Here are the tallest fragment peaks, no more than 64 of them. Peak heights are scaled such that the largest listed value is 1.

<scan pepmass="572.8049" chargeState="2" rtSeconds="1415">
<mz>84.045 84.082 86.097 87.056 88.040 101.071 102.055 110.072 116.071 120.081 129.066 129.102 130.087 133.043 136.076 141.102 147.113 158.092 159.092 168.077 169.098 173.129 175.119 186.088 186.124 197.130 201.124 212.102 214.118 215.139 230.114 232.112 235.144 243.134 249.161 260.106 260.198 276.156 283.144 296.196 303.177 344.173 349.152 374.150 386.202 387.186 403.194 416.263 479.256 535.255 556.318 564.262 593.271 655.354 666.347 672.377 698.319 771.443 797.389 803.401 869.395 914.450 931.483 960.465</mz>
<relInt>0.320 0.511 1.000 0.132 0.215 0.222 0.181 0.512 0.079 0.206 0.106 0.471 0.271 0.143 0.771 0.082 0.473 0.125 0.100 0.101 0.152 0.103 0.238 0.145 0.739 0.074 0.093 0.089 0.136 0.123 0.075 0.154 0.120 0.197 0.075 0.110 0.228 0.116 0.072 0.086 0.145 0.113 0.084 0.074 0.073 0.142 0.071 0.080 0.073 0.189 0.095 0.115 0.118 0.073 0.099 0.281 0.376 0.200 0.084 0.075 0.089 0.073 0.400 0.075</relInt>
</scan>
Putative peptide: NVC[+57.0215]VQQLGAR
Assignment confidence: fairly high
Could also be: none
Monoisotopic mass: 1143.5819 Da | Neutral mass: 1143.595 Da | Order not fixed by the main ion series: N1-V2, G8-A9
Fragment ions:
  175.119 y1
  303.177 y3
  416.263 y4
  672.377 y6
  771.443 y7
  931.483 y8
  214.118 b2
  374.150 b3
  158.092 y1-17
  655.354 y6-17
  914.450 y8-17
  87.056 a1
  186.124 a2
  84.045 imm Q-17
  86.097 imm L/I
  101.071 imm Q
  133.043 imm C(cam)

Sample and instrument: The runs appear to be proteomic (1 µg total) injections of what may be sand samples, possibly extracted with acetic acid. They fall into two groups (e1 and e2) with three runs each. The proteins were cleaved with trypsin. Method used for fragmentation: HCD.